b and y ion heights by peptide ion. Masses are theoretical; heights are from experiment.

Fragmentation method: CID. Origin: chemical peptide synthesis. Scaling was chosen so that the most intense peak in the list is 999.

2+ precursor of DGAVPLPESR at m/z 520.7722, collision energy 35
173.056 / 14 "b_2"
175.119 / 2 "y_1"
244.093 / 138 "b_3"
262.151 / 5 "y_2"
301.169 / 1 "y_5²⁺"
343.161 / 361 "b_4"
349.695 / 24 "y_6²⁺"
391.194 / 2 "y_3"
399.229 / 35 "y_7²⁺"
440.214 / 8 "b_5"
463.259 / 4 "y_9²⁺"
488.246 / 41 "y_4"
553.298 / 24 "b_6"
601.330 / 9 "y_5"
650.351 / 3 "b_7"
698.383 / 999 "y_6"
779.393 / 5 "b_8"
797.452 / 18 "y_7"
866.425 / 2 "b_9"
868.489 / 1 "y_8"
925.510 / 1 "y_9"

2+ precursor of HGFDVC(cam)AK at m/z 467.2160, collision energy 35
147.113 / 107 "y_1"
195.088 / 301 "b_2"
218.150 / 154 "y_2"
229.095 / 141 "b_4²⁺"
239.128 / 3 "y_4²⁺"
278.629 / 33 "b_5²⁺"
296.642 / 10 "y_5²⁺"
342.156 / 88 "b_3"
358.645 / 43 "b_6²⁺"
370.176 / 23 "y_6²⁺"
378.181 / 159 "y_3"
394.163 / 21 "b_7²⁺"
398.687 / 17 "y_7²⁺"
477.249 / 561 "y_4"
556.251 / 174 "b_5"
592.276 / 189 "y_5"
716.282 / 251 "b_6"
739.344 / 526 "y_6"
787.319 / 391 "b_7"
796.366 / 999 "y_7"

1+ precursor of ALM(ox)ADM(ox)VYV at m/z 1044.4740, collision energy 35
332.164 / 8 "b_3"
380.218 / 1 "y_3"
403.201 / 7 "b_4"
518.228 / 34 "b_5"
527.253 / 20 "y_4"
642.280 / 9 "y_5"
665.263 / 143 "b_6"
713.317 / 18 "y_6"
764.332 / 969 "b_7"
860.353 / 60 "y_7"
927.395 / 999 "b_8"
973.437 / 1 "y_8"

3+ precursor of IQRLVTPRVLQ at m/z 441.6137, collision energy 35
147.076 / 95 "y_1"
242.150 / 68 "b_2"
256.171 / 20 "b_4²⁺"
258.169 / 6 "y_4²⁺"
260.160 / 52 "y_2"
305.705 / 304 "b_5²⁺"
306.695 / 195 "y_5²⁺"
356.229 / 600 "b_6²⁺"
357.219 / 116 "y_6²⁺"
359.229 / 20 "y_3"
398.251 / 72 "b_3"
404.756 / 33 "b_7²⁺"
463.295 / 2 "y_8²⁺"
482.806 / 20 "b_8²⁺"
511.335 / 47 "b_4"
515.330 / 41 "y_4"
532.340 / 195 "b_9²⁺"
541.346 / 143 "y_9²⁺"
588.882 / 999 "b_10²⁺"
605.375 / 192 "y_10²⁺"
610.404 / 139 "b_5"
612.383 / 535 "y_5"
711.451 / 132 "b_6"
713.430 / 139 "y_6"
808.504 / 1 "b_7"
812.499 / 4 "y_7"
925.583 / 1 "y_8"

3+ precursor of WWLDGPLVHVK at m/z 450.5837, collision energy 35
147.113 / 23 "y_1"
192.124 / 4 "y_3²⁺"
241.658 / 21 "y_4²⁺"
246.181 / 47 "y_2"
298.200 / 1 "y_5²⁺"
346.726 / 80 "y_6²⁺"
373.166 / 265 "b_2"
375.237 / 571 "y_7²⁺"
383.240 / 88 "y_3"
432.751 / 214 "y_8²⁺"
482.309 / 198 "y_4"
486.250 / 23 "b_3"
489.293 / 999 "y_9²⁺"
552.785 / 24 "b_9²⁺"
582.332 / 261 "y_10²⁺"
595.393 / 91 "y_5"
601.277 / 328 "b_4"
602.319 / 784 "b_10²⁺"
658.298 / 48 "b_5"
692.445 / 19 "y_6"
749.467 / 47 "y_7"
755.351 / 25 "b_6"
864.494 / 27 "y_8"
868.435 / 24 "b_7"
977.578 / 1 "y_9"
1104.562 / 1 "b_9"

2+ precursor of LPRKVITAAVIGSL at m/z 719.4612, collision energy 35
211.144 / 3 "b_2"
219.134 / 14 "y_2"
276.155 / 23 "y_3"
367.245 / 21 "b_3"
389.239 / 112 "y_4"
404.774 / 15 "b_7²⁺"
440.292 / 36 "b_8²⁺"
475.811 / 131 "b_9²⁺"
488.308 / 66 "y_5"
495.340 / 47 "b_4"
525.345 / 728 "b_10²⁺"
559.345 / 138 "y_6"
581.887 / 999 "b_11²⁺"
594.409 / 111 "b_5"
610.398 / 333 "b_12²⁺"
614.393 / 31 "y_12²⁺"
630.382 / 38 "y_7"
653.914 / 648 "b_13²⁺"
662.919 / 95 "y_13²⁺"
707.493 / 197 "b_6"
731.430 / 12 "y_8"
808.540 / 84 "b_7"
844.514 / 23 "y_9"
879.577 / 144 "b_8"
943.582 / 3 "y_10"
950.615 / 235 "b_9"
1049.683 / 570 "b_10"
1071.677 / 13 "y_11"
1162.767 / 65 "b_11"
1219.788 / 18 "b_12"
1227.778 / 5 "y_12"
1306.821 / 2 "b_13"
1324.831 / 1 "y_13"

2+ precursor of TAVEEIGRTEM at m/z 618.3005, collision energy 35
173.092 / 2 "b_2"
272.160 / 101 "b_3"
279.101 / 49 "y_2"
297.139 / 6 "y_5²⁺"
380.149 / 133 "y_3"
401.203 / 85 "b_4"
418.203 / 3 "y_7²⁺"
428.730 / 80 "b_8²⁺"
479.254 / 87 "b_9²⁺"
482.724 / 7 "y_8²⁺"
530.246 / 403 "b_5"
532.258 / 306 "y_9²⁺"
536.250 / 240 "y_4"
543.775 / 999 "b_10²⁺"
567.777 / 10 "y_10²⁺"
593.271 / 750 "y_5"
643.330 / 284 "b_6"
700.351 / 92 "b_7"
706.355 / 312 "y_6"
835.398 / 245 "y_7"
856.452 / 434 "b_8"
957.500 / 246 "b_9"
964.440 / 285 "y_8"
1063.509 / 115 "y_9"
1086.543 / 294 "b_10"
1134.546 / 2 "y_10"